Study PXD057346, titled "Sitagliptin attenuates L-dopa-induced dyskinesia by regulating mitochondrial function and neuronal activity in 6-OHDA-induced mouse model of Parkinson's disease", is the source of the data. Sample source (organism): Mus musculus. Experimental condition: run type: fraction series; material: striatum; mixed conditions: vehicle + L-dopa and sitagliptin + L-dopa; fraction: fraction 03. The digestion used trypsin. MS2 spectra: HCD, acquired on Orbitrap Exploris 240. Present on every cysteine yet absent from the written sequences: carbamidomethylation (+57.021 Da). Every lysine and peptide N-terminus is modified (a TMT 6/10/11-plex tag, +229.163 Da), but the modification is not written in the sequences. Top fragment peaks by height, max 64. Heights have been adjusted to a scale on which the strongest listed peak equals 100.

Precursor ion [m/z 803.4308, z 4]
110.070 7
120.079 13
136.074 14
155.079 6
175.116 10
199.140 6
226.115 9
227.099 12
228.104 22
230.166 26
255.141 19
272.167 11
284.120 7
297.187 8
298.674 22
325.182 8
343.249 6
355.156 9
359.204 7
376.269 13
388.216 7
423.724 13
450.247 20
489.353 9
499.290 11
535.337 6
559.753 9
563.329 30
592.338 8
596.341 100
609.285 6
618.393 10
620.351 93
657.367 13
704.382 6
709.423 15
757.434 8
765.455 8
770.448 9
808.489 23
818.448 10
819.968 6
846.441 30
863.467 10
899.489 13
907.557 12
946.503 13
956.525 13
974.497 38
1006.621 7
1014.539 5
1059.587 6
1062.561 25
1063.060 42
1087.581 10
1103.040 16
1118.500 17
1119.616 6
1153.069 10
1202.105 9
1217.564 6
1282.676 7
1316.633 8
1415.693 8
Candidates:
- YLGPEQLPDCLKGCDVVVIPAGVPR (85%)
- something else (15%)
Theoretical neutral mass: 3209.7347 Da
Error: -12.6 ppm
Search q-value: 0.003
Protein match: Malate dehydrogenase, mitochondrial (Mdh2, P08249)
Position in protein: 80-104
Organism: Mus musculus
Observed mass: 3209.694 Da
Specificity: one end was not made by the enzyme
Peak identities:
imm(Y): 136.074
y1: 175.116
int PAG: 226.115
tag ion: 230.166
y2-NH3: 255.141
y2: 272.167
int GPE: 284.120
y6++: 298.674
int PAGV: 325.182
int PEQ: 355.156
y5: 499.290
a3: 535.337
b3: 563.329
y6: 596.341
y7: 709.423
y8: 808.489
y9: 907.557
y10: 1006.621
b15++: 1103.040
b17++: 1202.105